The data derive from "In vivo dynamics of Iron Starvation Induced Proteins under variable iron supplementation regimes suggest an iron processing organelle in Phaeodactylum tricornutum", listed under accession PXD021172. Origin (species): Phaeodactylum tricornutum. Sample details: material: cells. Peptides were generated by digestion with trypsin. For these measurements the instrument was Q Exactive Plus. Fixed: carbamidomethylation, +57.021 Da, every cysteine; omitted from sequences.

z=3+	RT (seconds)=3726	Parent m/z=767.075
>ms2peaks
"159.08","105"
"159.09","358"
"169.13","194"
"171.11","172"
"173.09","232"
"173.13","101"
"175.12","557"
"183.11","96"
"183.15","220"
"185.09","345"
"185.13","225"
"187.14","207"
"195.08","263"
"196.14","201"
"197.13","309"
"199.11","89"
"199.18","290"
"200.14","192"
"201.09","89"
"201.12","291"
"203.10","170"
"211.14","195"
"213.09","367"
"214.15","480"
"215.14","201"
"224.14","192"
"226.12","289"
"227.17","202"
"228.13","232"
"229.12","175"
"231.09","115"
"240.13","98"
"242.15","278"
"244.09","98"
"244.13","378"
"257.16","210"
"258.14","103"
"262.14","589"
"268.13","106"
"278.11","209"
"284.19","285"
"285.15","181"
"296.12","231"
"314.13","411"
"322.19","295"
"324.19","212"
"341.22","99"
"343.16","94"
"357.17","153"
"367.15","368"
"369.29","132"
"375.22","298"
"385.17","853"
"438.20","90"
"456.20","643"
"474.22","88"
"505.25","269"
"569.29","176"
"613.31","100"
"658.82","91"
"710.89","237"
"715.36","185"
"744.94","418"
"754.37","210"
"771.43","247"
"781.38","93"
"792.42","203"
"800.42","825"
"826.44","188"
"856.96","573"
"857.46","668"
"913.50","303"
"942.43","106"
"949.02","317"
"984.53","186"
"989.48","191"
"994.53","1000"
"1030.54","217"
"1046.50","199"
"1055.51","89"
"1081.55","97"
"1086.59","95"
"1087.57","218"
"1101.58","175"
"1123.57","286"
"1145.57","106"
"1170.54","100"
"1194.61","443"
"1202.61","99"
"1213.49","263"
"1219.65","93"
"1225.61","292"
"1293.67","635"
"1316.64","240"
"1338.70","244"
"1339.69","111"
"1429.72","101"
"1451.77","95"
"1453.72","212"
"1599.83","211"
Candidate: ETTAAILGLINDEREGQIIDK, probability 99%
PTMs: none
Organism: Phaeodactylum tricornutum
Stretches of unproven order: E1-T2, G8-L9, E13-I18, D20-K21
Peak annotations:
- a2, 203.10
- b2-H2O, 213.09
- b2, 231.09
- y2-H2O, 244.13
- y2, 262.14
- int ILG, 284.19
- b3-H2O, 314.13
- int LIN, 341.22
- int IND, 343.16
- y3, 375.22
- b4-H2O, 385.17
- b5-H2O, 456.20
- b5, 474.22
- b6-H2O, 569.29
- y11(2+), 658.82
- y12(2+), 715.36
- y14(2+), 800.42
- y15(2+), 856.96
- y15(2+) M+1, 857.46
- y16(2+), 913.50
- y17(2+), 949.02
- y18(2+), 984.53
- y9, 1087.57
- y10, 1202.61
- y11, 1316.64
- y12, 1429.72
- y14, 1599.83